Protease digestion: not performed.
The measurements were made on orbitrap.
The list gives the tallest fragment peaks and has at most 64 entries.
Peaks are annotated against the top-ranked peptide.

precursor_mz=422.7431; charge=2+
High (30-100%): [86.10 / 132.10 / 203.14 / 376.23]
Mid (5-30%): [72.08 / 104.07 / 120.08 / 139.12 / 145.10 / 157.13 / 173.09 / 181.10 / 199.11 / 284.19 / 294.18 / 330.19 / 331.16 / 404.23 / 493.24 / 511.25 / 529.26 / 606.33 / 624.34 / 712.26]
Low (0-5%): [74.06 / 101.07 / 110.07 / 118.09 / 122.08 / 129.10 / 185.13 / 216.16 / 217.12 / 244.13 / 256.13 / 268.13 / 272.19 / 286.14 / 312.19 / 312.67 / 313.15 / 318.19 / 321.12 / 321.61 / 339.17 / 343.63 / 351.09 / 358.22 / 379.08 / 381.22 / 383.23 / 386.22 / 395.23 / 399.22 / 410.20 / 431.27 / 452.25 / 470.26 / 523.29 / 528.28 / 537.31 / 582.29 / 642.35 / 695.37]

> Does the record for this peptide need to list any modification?
Negative.

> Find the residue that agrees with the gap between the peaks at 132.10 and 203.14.
Peak-to-peak difference 71.04; matches alanine (A), residue mass 71.04.

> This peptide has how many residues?
9 residues in total.

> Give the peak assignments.
132.10	y1 +L
203.14	y2 +A
173.09	b2 +TA
244.13	b3 +A
331.16	b4 +S
529.26	b6 +PT
642.35	b7 +I
185.13	y2-H2O
313.15	b4-H2O
410.20	b5-H2O
511.25	b6-H2O
624.34	b7-H2O
695.37	b8-H2O
74.06	a1
145.10	a2
181.10	int PT-H2O
199.11	int PT
256.13	int ASP
268.13	int SPT-H2O
286.14	int SPT
294.18	int PTI-H2O
312.19	int PTI
383.23	int PTIA
399.22	int SPTI
86.10	immonium L/I

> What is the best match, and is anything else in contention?
  TAASPTIAL, 99%

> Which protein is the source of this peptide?
Protein scribble homolog (SCRIB, Q14160), residues 936 to 944.

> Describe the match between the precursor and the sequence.
theoretical_mz=422.7424; error=+1.7 ppm.

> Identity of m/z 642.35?
At m/z 642.35: b7, corresponding to the first 7 residues (TAASPTI), charge 1+.

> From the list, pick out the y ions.
y1 and y2.